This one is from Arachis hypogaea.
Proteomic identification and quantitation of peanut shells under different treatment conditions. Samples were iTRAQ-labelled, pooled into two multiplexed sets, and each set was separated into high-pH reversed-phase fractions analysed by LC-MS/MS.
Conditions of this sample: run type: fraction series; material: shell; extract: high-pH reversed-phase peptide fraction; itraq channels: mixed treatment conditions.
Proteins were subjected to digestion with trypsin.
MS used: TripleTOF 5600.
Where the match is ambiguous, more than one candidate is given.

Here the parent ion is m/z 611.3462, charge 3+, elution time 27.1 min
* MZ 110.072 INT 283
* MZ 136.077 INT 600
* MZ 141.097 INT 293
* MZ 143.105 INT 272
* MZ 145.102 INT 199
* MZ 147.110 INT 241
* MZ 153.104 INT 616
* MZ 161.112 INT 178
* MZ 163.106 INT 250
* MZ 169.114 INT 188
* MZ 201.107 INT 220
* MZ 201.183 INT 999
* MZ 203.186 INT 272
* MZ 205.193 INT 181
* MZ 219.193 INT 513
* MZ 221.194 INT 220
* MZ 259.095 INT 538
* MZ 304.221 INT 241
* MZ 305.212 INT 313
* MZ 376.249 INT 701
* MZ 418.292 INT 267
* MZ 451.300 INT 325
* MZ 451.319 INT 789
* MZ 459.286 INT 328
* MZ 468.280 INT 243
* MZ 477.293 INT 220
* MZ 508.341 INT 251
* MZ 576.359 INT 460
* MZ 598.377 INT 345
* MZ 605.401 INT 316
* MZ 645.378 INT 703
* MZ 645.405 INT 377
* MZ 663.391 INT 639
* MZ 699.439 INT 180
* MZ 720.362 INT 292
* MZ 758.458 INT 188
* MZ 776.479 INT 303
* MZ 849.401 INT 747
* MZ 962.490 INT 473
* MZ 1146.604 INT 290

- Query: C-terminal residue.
  That is lysine (K).

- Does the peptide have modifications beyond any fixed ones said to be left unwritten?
  Yes - an iTRAQ 8-plex tag on the N-terminus and an iTRAQ 8-plex tag on K11.

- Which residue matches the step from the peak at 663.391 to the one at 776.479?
  Spacing 113.088 -> leucine or isoleucine (L/I), residue mass 113.084.

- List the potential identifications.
  #1 (itraq8)-ATVSLPMETFK(itraq8): 0.99

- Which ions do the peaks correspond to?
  [(305.212, "tag ion"), (376.249, "b1"), (451.319, "y1"), (459.286, "b2-H2O"), (477.293, "b2"), (576.359, "b3"), (598.377, "y2"), (645.378, "b4-H2O"), (663.391, "b4"), (699.439, "y3"), (758.458, "b5-H2O"), (776.479, "b5")]

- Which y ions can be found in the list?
  y1, y2 and y3.

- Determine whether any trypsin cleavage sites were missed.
  None were missed.